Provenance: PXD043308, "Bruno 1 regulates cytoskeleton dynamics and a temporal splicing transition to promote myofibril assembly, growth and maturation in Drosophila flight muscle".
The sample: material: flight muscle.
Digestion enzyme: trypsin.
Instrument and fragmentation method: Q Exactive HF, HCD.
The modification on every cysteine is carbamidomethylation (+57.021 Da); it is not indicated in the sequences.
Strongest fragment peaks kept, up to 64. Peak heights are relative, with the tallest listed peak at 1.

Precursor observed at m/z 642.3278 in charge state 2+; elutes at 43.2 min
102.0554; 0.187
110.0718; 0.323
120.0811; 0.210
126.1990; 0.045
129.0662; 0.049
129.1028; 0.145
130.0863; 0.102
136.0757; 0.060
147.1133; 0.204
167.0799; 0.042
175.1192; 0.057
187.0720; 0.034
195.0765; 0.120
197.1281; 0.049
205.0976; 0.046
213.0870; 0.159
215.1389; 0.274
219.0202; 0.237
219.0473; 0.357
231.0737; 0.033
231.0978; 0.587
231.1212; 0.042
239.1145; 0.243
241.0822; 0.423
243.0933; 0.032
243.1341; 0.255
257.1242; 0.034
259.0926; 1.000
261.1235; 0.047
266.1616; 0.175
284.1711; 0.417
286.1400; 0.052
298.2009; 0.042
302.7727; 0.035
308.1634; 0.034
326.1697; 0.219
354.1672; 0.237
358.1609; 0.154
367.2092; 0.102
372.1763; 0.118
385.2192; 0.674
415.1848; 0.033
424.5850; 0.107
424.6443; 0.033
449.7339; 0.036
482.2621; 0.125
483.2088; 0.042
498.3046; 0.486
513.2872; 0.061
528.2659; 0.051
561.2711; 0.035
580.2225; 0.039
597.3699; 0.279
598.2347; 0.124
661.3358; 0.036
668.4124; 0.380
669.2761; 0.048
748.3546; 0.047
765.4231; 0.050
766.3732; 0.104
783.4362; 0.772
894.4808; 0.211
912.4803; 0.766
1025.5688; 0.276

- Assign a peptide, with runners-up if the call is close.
  EEIEDAVITHK
Match probability: 99%

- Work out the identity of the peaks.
  a1 = 102.0554; immonium H = 110.0718; y1-H2O = 129.1028; y1-NH3 = 130.0863; y1 = 147.1133; DA internal = 187.0720; IT-H2O internal = 197.1281; IT internal = 215.1389; a2 = 231.0978; TH internal = 239.1145; b2-H2O = 241.0822; EI internal = 243.1341; b2 = 259.0926; y2-H2O = 266.1616; y2 = 284.1711; DAV internal = 286.1400; b3-H2O = 354.1672; IED internal = 358.1609; y3-H2O = 367.2092; b3 = 372.1763; y3 = 385.2192; EDAV internal = 415.1848; b4-H2O = 483.2088; y4 = 498.3046; y9 2+ = 513.2872; y5 = 597.3699; b5-H2O = 598.2347; y6 = 668.4124; b6-H2O = 669.2761; y7-H2O = 765.4231; y7 = 783.4362; y8 = 912.4803; y9 = 1025.5688

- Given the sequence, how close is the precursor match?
  Calc. m/z 642.3275, error +0.4 ppm.

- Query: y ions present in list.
  y1, y2, y3, y4, y5, y6, y7, y8 and y9.

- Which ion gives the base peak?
  Ion b2 is the peak at m/z 259.0926: the first 2 residues (EE), charge 1+.